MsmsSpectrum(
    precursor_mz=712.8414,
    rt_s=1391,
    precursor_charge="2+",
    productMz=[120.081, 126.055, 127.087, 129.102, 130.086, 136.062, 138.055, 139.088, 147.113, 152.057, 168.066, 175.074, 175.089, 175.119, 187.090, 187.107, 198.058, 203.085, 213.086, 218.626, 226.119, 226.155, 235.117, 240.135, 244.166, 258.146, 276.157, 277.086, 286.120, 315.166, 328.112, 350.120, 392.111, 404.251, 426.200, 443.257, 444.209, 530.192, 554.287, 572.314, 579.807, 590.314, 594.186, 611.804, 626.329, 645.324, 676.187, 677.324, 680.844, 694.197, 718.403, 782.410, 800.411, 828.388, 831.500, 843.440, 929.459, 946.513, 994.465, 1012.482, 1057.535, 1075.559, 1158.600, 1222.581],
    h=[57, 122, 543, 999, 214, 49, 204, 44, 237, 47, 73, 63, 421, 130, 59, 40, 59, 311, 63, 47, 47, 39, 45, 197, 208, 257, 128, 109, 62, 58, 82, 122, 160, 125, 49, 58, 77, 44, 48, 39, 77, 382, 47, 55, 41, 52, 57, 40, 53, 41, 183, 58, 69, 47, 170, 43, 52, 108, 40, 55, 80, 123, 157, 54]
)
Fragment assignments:
- 147.113: y1+ +K
- 276.157: y2+ +E
- 404.251: y3+ +K
- 590.314: y5+ +GE
- 718.403: y6+ +K
- 831.500: y7+ +L
- 946.513: y8+ +D
- 1075.559: y9+ +E
- 1222.581: y10+ +M[Oxidation]
- 611.804: y10++
- 677.324: y11++ +M
- 203.085: b2+ +AM
- 350.120: b3+ +M[Oxidation]
- 594.186: b5+ +ED
- 129.102: y1-H2O+
- 130.086: y1-NH3+
- 258.146: y2-H2O+
- 572.314: y5-H2O+
- 1057.535: y9-H2O+
- 1158.600: y10-CH4SO+
- 579.807: y10-CH4SO++
- 645.324: y11-CH4SO++
- 286.120: b3-CH4SO+
- 530.192: b5-CH4SO+
- 828.388: b8-CH4SO+
- 175.089: a2+
- 680.844: precursor-CH4SO++
- 315.166: internal-KGE
- 392.111: internal-M[Oxidation]ED
- 444.209: internal-GEKE
Proposed peptide: AMM[Oxidation]EDLKGEKEK - 99%
Monoisotopic mass: 1423.6687 Da
Precursor mass error: -0.3 ppm
Explained intensity: 62%
Backbone bonds with an ion: 10 of 11
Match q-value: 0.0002
Observed mass: 1423.668 Da

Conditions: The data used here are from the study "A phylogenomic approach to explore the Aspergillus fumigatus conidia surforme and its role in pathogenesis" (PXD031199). Conditions of this sample: material: conidial surface peptides (trypsin shaving); medium: potato dextrose agar. Digestion enzyme: trypsin. The spectra were recorded on Q Exactive HF.